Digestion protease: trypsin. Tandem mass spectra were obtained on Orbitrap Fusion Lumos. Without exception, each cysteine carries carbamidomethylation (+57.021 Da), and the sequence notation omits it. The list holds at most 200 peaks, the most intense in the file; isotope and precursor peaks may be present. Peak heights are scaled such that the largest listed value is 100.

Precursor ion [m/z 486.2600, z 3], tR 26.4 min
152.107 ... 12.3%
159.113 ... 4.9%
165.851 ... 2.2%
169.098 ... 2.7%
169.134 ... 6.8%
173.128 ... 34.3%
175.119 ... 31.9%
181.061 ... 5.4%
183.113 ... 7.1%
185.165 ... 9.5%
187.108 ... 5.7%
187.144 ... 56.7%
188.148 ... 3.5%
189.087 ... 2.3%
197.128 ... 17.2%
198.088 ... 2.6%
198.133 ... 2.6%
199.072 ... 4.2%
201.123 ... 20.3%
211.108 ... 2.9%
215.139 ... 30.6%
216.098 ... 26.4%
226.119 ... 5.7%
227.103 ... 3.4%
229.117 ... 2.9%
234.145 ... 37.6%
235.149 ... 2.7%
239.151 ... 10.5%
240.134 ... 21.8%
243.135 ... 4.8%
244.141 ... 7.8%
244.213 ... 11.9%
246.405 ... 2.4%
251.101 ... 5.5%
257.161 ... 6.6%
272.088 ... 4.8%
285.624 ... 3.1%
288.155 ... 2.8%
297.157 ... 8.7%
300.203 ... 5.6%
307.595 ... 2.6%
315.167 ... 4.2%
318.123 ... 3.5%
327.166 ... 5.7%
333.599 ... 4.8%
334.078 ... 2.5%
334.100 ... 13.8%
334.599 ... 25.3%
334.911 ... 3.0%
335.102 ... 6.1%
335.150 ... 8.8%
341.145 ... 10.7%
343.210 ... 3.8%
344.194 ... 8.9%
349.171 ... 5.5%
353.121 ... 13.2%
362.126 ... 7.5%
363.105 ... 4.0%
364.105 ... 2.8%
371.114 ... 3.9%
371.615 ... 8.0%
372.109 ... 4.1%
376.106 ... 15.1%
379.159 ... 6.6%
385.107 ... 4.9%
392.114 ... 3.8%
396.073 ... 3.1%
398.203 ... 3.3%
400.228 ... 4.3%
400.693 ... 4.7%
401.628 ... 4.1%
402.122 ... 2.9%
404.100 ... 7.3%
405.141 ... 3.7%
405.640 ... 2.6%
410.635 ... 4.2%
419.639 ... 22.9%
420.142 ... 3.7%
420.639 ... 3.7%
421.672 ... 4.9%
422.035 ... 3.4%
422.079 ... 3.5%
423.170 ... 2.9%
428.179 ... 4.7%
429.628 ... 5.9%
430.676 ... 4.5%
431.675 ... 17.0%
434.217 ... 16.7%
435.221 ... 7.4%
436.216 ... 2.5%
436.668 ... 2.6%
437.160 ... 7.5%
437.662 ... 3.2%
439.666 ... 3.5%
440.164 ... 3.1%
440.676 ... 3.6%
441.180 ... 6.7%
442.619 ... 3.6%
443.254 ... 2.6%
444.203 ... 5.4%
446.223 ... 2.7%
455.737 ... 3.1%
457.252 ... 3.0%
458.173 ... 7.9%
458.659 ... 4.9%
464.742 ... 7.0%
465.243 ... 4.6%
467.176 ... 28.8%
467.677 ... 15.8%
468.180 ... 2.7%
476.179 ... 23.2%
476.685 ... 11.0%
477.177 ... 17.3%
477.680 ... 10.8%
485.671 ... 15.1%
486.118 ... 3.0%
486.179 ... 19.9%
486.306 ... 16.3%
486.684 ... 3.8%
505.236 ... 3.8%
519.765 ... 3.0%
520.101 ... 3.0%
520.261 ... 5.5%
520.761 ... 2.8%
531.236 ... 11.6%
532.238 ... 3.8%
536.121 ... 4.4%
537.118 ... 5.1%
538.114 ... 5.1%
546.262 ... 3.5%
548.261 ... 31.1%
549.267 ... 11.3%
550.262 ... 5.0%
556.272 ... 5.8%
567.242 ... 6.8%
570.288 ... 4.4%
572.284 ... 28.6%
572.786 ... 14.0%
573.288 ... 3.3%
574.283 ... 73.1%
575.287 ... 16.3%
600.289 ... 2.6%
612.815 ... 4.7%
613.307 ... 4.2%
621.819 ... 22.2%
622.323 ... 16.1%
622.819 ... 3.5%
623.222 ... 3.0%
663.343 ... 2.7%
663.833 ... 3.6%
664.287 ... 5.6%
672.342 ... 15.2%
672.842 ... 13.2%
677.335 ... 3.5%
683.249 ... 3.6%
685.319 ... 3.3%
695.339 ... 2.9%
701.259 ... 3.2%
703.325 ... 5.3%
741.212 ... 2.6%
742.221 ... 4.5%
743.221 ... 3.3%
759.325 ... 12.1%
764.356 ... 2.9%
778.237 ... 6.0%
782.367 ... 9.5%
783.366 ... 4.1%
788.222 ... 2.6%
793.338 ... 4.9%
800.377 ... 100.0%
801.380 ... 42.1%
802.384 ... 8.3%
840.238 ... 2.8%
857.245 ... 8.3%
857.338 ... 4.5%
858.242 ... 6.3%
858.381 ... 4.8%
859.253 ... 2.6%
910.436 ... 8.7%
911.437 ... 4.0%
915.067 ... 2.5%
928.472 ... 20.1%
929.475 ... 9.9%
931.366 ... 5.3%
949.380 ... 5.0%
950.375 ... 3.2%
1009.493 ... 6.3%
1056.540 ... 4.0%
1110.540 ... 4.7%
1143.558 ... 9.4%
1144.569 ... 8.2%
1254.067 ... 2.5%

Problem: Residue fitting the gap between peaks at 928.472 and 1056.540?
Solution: The two peaks differ by 128.068; this matches glutamine (Q), residue mass 128.059.

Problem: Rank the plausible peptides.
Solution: LTVSQKPEPQDSK [0.99]

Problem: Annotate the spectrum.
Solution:
234.145: y2
349.171: y3
574.283: y5
703.325: y6
800.377: y7
400.693: y7^2
928.472: y8
464.742: y8^2
1056.540: y9
1143.558: y10
572.284: y10^2
621.819: y11^2
672.342: y12^2
215.139: b2
556.272: y5-H2O
685.319: y6-H2O
782.367: y7-H2O
455.737: y8-H2O^2
519.765: y9-H2O^2
520.261: y9-NH3^2
612.815: y11-H2O^2
613.307: y11-NH3^2
663.343: y12-H2O^2
663.833: y12-NH3^2
197.128: b2-H2O
187.144: a2
288.155: int TVS
297.157: int VSQ-H2O
315.167: int VSQ
341.145: int PQD
344.194: int SQK
428.179: int PQDS
567.242: int PEPQD
188.148: a2 iso1
198.133: b2-H2O iso1
235.149: y2 iso1
465.243: y8^2 iso1
520.761: y9-NH3^2 iso1
572.786: y10^2 iso1
573.288: y10^2 iso2
575.287: y5 iso1
622.323: y11^2 iso1
622.819: y11^2 iso2
672.842: y12^2 iso1
783.366: y7-H2O iso1
801.380: y7 iso1
802.384: y7 iso2
929.475: y8 iso1
1144.569: y10 iso1

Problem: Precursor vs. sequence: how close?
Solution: Error +0.9 ppm vs. calculated m/z 486.2596.

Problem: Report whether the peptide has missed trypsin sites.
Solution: There are none.

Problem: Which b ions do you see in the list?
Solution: b2.